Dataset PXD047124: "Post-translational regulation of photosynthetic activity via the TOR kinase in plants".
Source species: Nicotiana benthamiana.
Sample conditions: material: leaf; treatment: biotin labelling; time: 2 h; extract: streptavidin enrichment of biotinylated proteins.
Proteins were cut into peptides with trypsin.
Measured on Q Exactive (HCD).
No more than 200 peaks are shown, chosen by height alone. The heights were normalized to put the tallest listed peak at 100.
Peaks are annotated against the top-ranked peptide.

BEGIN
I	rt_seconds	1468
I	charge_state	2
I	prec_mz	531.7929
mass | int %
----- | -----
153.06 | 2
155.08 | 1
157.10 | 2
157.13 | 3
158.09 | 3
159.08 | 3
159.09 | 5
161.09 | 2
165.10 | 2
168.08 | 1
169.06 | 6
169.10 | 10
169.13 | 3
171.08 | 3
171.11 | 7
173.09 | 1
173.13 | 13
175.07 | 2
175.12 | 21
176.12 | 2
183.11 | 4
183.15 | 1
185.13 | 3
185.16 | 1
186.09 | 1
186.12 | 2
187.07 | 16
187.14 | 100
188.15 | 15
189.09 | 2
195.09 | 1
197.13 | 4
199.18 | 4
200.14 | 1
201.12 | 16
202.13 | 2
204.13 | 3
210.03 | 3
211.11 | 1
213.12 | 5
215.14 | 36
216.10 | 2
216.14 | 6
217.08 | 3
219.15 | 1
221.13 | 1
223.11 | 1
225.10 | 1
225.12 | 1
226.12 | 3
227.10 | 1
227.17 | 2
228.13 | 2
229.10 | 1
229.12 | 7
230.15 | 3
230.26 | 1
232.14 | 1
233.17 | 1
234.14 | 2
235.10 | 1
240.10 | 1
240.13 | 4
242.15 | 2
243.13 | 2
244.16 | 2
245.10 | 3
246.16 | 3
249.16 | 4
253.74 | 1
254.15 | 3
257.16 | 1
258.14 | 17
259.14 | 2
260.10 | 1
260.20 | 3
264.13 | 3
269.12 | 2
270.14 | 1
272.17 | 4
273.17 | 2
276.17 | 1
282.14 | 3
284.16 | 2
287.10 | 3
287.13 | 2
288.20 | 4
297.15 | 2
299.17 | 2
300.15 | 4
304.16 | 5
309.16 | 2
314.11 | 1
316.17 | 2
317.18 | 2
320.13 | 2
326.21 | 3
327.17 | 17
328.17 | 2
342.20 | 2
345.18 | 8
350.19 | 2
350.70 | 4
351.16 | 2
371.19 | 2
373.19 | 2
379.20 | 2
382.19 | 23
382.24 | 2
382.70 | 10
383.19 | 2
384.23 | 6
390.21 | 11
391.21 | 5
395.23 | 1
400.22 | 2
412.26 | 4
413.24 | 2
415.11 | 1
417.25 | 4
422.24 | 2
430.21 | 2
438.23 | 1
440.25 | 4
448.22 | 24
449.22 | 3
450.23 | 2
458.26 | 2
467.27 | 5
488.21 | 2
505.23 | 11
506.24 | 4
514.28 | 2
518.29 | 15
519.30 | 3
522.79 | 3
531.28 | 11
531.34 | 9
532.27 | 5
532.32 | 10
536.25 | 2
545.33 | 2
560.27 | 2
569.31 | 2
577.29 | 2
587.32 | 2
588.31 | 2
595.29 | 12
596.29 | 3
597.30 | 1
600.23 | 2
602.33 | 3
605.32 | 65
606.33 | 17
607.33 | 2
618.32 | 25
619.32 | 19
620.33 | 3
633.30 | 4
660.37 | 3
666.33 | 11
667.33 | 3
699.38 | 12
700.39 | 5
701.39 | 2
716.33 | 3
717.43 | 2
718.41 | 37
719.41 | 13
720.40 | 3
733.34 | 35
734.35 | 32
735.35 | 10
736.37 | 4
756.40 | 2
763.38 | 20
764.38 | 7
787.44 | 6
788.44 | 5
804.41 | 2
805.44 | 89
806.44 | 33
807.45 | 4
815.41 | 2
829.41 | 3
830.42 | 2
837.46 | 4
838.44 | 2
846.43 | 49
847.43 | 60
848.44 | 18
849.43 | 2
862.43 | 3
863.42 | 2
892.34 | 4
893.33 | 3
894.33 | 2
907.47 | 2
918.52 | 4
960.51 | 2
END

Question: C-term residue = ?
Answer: The residue is arginine (R).

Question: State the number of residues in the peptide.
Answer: A total of 10 residues.

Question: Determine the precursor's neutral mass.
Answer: Mass (neutral) 1061.571 Da, computed as (m/z − 1.00728) × 2.

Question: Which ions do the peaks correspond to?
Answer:
- y1 +R, 175.12
- y2 +E, 304.16
- y3 +I, 417.25
- y4 +T, 518.29
- y5 +S, 605.32
- y6 +L, 718.41
- y7 +S, 805.44
- y8 +L, 918.52
- b3 +SGL, 258.14
- b4 +S, 345.18
- b5 +L, 458.26
- y1-NH3, 158.09
- y2-NH3, 287.13
- y3-NH3, 400.22
- y5-H2O, 587.32
- b3-H2O, 240.13
- b4-H2O, 327.17
- b5-H2O, 440.25
- a3, 230.15
- a4, 317.18
- parent-H2O²⁺, 522.79
- y1 13C, 176.12
- b3 13C, 259.14
- b4-H2O 13C, 328.17
- y4 13C, 519.30
- y5 13C, 606.33
- y5 13C2, 607.33
- y6 13C, 719.41
- y7 13C, 806.44
- y7 13C2, 807.45

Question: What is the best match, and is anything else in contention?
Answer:
1. SGLSLSTIER (0.99)
Likely interfering peptide: TLLDIDNTR (2+), giving b2 215.14, y2 276.17, y3 390.21, y4 505.23, y5 618.32, y6 733.34, y7 846.43